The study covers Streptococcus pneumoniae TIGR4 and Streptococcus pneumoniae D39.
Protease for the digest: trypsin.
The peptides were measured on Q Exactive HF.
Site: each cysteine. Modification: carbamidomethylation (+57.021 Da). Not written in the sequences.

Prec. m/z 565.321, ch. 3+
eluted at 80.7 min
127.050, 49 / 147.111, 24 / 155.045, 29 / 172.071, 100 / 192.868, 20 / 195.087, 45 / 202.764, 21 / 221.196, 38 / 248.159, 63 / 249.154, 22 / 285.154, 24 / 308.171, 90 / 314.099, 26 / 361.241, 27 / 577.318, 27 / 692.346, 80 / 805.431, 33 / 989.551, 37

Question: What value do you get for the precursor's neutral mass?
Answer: Taking the proton mass 1.00728 off the m/z and then multiplying by 3 gives 1692.941 Da.

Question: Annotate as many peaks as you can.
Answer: y1 +K (147.11), y2 +T (248.16), y3 +I (361.24), y5 +SE (577.32), y6 +D (692.35), y7 +I (805.43), y9 +AL (989.55), b2 +GN (172.07), b3 +L (285.15), b2-NH3 (155.05), internal-GH (195.09), internal-LGH (308.17)

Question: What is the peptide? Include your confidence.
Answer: GNLLGHIALIDSEITK
Confidence: secure
Other contenders: n/a

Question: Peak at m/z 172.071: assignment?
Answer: Identity of m/z 172.071: b2 - the first 2 residues (GN), charge 1+.

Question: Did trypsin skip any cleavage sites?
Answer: Missed sites: 0.